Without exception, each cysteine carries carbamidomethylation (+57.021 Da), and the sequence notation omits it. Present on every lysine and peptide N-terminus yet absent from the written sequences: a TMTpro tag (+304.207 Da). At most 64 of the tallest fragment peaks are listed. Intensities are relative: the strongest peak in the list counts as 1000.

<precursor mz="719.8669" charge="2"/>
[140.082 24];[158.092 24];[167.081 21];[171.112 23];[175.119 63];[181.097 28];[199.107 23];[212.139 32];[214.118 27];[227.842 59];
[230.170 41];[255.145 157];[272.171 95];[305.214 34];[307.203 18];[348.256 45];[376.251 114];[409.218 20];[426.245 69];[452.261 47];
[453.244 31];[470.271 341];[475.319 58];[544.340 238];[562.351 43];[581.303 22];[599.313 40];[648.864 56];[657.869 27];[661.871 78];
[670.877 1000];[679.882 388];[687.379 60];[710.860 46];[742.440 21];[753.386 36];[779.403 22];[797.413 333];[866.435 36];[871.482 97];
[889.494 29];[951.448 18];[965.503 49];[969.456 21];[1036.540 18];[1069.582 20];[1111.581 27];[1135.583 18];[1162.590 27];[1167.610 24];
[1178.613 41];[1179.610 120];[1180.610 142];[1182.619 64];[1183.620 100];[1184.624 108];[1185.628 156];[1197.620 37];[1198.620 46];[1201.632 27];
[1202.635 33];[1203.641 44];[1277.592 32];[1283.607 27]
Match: AVS[+79.9663]PTEPTPR
Confidence in the match: 99%
Formula: C53[13C]7H101N14[15N]2O22P
Monoisotopic mass: 1437.7190 Da
Error: +0.2 ppm
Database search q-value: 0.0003
From protein: GATOR2 complex protein WDR59 (WDR59, Q6PJI9)
Organism: Homo sapiens
Residues the ladder does not order: P4-T5, P7-T8
Peak annotations:
precursor-H3PO4^2 670.88
y_4 470.27
y_7 797.41
b_3-H3PO4 544.34
y_2-NH3 255.15
b_1 376.25
b_6-H3PO4 871.48
y_2 272.17
y_1 175.12
b_2 475.32
y_9-H3PO4 965.50
y_4-H2O 452.26
precursor-H2O^2 710.86
a_1 348.26
y_5 599.31
y_8-H3PO4 866.44
cleaved tag 305.21
y_4-NH3 453.24
int PT-H2O 181.10
y_1-NH3 158.09
int PT 199.11
int PT-CO 171.11
y_7-H2O 779.40
y_5-H2O 581.30
b_5-H3PO4 742.44
b_6 969.46
b_8-H3PO4 1069.58
b_6-H2O 951.45

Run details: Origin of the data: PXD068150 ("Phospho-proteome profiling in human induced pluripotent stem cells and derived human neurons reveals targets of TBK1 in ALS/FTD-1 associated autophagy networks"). Sample source (organism): Homo sapiens. The sample: method: TMTpro 18-plex, Orbitrap HCD MS2. The enzyme used for digestion was trypsin. MS2 fragmentation method: HCD.